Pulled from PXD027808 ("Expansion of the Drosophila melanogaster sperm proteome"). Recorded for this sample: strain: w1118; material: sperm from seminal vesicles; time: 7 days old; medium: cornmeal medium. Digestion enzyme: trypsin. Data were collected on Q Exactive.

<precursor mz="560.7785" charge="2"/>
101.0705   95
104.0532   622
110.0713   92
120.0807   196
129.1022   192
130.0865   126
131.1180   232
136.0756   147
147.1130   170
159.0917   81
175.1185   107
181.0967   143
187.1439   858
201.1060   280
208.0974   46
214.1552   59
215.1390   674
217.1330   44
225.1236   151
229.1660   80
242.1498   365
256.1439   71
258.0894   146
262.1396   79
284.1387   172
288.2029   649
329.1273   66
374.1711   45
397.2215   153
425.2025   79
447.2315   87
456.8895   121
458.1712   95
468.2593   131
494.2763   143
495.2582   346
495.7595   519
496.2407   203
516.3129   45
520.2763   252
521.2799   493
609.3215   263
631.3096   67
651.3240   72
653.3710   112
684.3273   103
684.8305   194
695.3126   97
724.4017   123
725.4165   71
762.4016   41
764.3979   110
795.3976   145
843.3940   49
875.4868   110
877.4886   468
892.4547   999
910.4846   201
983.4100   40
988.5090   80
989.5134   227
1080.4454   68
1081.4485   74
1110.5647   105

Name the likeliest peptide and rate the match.
MPPWLAYDK [firm]

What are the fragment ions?
892.4547 = y7 | 104.0532 = immonium M | 495.2582 = y8²⁺ | 201.1060 = a2 | 609.3215 = y5 | 989.5134 = y8 | 496.2407 = y4 | 129.1022 = y1-H2O | 147.1130 = y1 | 397.2215 = int. PWL | 136.0756 = immonium Y | 795.3976 = y6 | 494.2763 = int. PPWL | 468.2593 = int. PWLA | 130.0865 = y1-NH3 | 159.0917 = immonium W | 425.2025 = y3 | 262.1396 = y2

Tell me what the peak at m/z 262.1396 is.
mz=262.1396; ion=y2; description=the last 2 residues (DK), charge 1+

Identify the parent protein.
FI06517p (CG8959-RA, C1C543), residues 100 to 108; the same sequence is also encoded elsewhere (other genes: 2).

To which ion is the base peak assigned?
m/z 892.4547 corresponds to y7, i.e. the last 7 residues (PWLAYDK), charge 1+.

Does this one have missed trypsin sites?
None present.